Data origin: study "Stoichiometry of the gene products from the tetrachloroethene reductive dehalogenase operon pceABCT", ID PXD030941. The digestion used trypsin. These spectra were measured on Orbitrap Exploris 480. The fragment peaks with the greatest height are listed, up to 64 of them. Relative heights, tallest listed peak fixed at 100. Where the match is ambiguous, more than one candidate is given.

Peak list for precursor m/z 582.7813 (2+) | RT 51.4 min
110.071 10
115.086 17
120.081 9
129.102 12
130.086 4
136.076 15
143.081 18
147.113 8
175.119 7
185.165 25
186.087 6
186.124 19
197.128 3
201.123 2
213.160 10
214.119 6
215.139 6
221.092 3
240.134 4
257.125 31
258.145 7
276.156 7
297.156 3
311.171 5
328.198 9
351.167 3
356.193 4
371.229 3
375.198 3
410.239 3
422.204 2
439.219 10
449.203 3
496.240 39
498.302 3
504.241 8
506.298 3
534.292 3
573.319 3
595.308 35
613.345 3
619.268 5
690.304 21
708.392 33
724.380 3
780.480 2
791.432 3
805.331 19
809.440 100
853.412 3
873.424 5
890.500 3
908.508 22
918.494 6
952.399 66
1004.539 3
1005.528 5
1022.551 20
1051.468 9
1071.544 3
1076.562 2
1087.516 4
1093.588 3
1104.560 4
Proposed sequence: IVFDADEAER - 0.99
Molecular formula: C50H77N13O19
Precursor mass error: +1.9 ppm
Matched intensity: 25%
Bond coverage: 8 of 9
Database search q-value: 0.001
Precursor neutral mass: 1163.548 Da
Peak assignments: imm F = 120.081 | y1 = 175.119 | a2 = 185.165 | b2 = 213.160 | y3 = 375.198 | y4 = 504.241 | y5 = 619.268 | y6 = 690.304 | y7 = 805.331 | y8 = 952.399 | y9 = 1051.468
Looks chimeric with: AANVTLVGYEK/2 at m/z 582.82, with b2 = 143.081 | y1 = 147.113 | b3 = 257.125 | y2 = 276.156 | b4 = 356.193 | y3 = 439.219 | y4 = 496.240 | y5 = 595.308 | y6 = 708.392 | y7 = 809.440 | y8 = 908.508 | y9 = 1022.551 | y10 = 1093.588